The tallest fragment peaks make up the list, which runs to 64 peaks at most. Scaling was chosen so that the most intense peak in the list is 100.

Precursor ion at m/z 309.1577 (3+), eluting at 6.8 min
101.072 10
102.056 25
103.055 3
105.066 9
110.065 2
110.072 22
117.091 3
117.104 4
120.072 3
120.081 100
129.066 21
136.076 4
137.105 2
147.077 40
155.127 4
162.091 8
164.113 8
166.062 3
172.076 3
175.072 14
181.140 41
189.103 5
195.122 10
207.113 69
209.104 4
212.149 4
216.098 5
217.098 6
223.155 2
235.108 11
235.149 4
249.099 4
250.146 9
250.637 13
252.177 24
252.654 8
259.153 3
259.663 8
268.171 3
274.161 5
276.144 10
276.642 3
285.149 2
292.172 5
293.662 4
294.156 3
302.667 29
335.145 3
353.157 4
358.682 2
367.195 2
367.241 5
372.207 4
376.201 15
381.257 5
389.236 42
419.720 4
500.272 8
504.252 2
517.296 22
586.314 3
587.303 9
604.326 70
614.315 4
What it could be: {"SSFSQHAR[+6.0201]": "99%"}
Mods: a heavy SILAC label on R8; Precursor error: +0.4 ppm; Intensity explained: 77%; Bond coverage: 7 of 7; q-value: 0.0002; Source protein: Prelamin-A/C (LMNA, P02545); Position in protein: 428-435; Neutral mass: 924.451 Da; Residues whose order the peaks leave open: none
Labelled peaks: 101.07 immonium Q, 110.07 immonium H, 120.08 immonium F, 147.08 a2, 164.11 y1-NH3, 175.07 b2, 181.14 y1, 195.12 y3²⁺, 207.11 internal SF-CO, 209.10 internal HA, 216.10 internal SQ, 217.10 internal SF-H2O, 235.11 internal SF, 235.15 y2-NH3, 250.64 y4-NH3²⁺, 252.18 y2, 259.15 y4²⁺, 293.66 y5-H2O²⁺, 294.16 y5-NH3²⁺, 302.67 y5²⁺, 335.15 internal SQH-H2O, 353.16 internal SQH, 367.20 y6-H2O²⁺, 372.21 y3-NH3, 376.20 y6²⁺, 389.24 y3, 419.72 y7²⁺, 500.27 y4-NH3, 517.30 y4, 586.31 y5-H2O, 587.30 y5-NH3, 604.33 y5

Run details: This one is from Homo sapiens. The sample: strain: MKN-74; material: cells; health: stomach cancer; fraction: fraction 7. The protease used was trypsin. Instrument: Q Exactive; fragmentation: HCD.